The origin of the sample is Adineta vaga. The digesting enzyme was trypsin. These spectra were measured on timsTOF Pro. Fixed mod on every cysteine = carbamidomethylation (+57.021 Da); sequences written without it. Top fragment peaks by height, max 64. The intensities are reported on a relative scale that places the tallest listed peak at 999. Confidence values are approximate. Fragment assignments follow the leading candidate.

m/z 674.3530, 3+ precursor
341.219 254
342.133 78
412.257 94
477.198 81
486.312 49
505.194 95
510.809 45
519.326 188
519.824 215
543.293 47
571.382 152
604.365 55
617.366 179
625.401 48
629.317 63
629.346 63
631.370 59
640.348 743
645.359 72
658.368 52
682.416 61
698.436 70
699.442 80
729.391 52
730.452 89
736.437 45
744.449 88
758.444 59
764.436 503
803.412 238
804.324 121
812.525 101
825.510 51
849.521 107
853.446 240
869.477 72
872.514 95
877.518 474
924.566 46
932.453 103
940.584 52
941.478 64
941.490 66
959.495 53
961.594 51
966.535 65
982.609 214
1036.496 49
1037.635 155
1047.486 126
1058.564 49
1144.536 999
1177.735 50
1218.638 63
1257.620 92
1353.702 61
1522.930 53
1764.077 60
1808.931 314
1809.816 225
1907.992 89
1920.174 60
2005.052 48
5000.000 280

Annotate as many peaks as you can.
- y(3), 341.219
- y(4), 412.257
- y(5), 543.293
- y(6), 640.348
- y(7), 803.412
- y(8), 932.453
- y(9), 1047.486
- y(10), 1144.536
- y(11), 1257.620
- y(11)++, 629.317
- b(5), 617.366
- b(6), 764.436
- b(7), 877.518
- b(10), 1218.638
- a(6), 736.437
- a(7), 849.521
- PDEY internal, 505.194

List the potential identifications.
- FKVELFLPDEYPMAPPK - 0.99
Apparently also in the isolation window: VGVQLKPFLPQLQPTLLK, charge 3, m/z 673.75; its peaks: y(5) 571.382, b(6) 625.401, y(6) 699.442, y(7) 812.525, y(8) 940.584, b(9) 982.609, y(9) 1037.635, y(13) 1522.930, y(15) 1764.077, y(17) 1920.174